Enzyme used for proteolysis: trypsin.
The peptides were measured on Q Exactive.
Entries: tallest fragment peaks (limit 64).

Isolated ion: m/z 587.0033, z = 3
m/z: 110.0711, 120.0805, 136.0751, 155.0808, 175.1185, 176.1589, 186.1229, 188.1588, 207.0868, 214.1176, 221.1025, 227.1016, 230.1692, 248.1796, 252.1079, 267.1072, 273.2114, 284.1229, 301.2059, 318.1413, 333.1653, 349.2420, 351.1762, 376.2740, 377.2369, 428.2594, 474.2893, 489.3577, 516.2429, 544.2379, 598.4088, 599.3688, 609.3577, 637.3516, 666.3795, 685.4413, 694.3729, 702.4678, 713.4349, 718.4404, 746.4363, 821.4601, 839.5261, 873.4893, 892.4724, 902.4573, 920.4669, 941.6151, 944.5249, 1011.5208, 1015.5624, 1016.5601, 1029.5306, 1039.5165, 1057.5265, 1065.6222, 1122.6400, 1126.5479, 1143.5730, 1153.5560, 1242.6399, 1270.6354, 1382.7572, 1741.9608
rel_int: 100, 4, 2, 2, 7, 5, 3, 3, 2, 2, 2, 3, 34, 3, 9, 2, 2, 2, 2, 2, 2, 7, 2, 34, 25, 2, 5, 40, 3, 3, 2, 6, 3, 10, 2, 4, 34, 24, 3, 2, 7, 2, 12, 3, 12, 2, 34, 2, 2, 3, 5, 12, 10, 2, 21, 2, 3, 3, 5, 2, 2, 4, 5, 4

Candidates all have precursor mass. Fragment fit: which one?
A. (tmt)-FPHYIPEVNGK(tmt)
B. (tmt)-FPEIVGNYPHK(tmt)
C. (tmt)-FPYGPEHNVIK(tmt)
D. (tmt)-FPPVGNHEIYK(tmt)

C; (tmt)-FPYGPEHNVIK(tmt).

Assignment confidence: almost certain
Interpreted peaks: 110.0711: immonium H, 120.0805: immonium F, 136.0751: immonium Y, 155.0808: int(GP), 186.1229: int(NV-CO), 214.1176: int(NV), 227.1016: int(PE), 230.1692: intact tag, 252.1079: int(HN), 267.1072: int(EH), 284.1229: int(GPE), 318.1413: int(PYG), 349.2420: a(1), 351.1762: int(HNV), 376.2740: y(1), 377.2369: b(1), 474.2893: b(2), 489.3577: y(2), 544.2379: int(PYGPE), 609.3577: a(3), 637.3516: b(3), 666.3795: a(4), 685.4413: y(4)-NH3, 694.3729: b(4), 702.4678: y(4), 839.5261: y(5), 892.4724: a(6), 902.4573: b(6)-H2O, 920.4669: b(6), 1029.5306: a(7), 1039.5165: b(7)-H2O, 1057.5265: b(7), 1065.6222: y(7), 1122.6400: y(8), 1153.5560: b(8)-H2O, 1242.6399: a(9), 1270.6354: b(9), 1382.7572: y(10)